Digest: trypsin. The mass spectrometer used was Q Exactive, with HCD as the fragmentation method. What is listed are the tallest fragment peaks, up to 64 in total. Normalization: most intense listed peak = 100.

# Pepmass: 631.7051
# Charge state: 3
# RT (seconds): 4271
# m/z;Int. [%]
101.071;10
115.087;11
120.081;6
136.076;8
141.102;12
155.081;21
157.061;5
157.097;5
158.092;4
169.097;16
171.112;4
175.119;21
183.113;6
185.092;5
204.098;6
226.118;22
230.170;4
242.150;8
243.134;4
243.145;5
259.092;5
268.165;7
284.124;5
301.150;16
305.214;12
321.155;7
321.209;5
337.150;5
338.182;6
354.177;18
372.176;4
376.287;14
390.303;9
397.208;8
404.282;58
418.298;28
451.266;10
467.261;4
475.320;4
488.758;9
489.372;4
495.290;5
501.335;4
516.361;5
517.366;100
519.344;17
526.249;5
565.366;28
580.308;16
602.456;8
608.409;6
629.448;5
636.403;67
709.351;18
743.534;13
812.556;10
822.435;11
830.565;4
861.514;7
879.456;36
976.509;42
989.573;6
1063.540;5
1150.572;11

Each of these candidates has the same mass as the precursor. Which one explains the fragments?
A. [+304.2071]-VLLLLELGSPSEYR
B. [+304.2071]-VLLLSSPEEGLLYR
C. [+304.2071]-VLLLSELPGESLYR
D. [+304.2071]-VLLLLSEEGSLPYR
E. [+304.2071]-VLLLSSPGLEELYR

E, [+304.2071]-VLLLSSPGLEELYR.

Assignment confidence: 0.99
Marked peaks: 175.119 y(1) +R; 338.182 y(2) +Y; 451.266 y(3) +L; 580.308 y(4) +E; 709.351 y(5) +E; 822.435 y(6) +L; 879.456 y(7) +G; 976.509 y(8) +P; 488.758 y(8)++; 1063.540 y(9) +S; 1150.572 y(10) +S; 404.282 b(1) +[+304.2071]-V; 517.366 b(2) +L; 743.534 b(4) +LL; 830.565 b(5) +S; 158.092 y(1)-NH3; 321.155 y(2)-NH3; 812.556 b(5)-H2O; 376.287 a(1); 489.372 a(2); 602.456 a(3); 155.081 int. PG; 157.097 int. SP-CO; 171.112 int. GL; 185.092 int. SP; 243.134 int. LE; 259.092 int. EE; 268.165 int. PGL; 372.176 int. LEE; 397.208 int. PGLE; 526.249 int. PGLEE; 136.076 Imm-Y; 305.214 tag ion
Another precursor seems to contribute: [+304.2071]-LFAPQQILQC[+57.0215]SPAN (3+), giving 204.098 y(2); 301.150 y(3); 565.366 b(2); 636.403 b(3); 861.514 b(5); 989.573 b(6)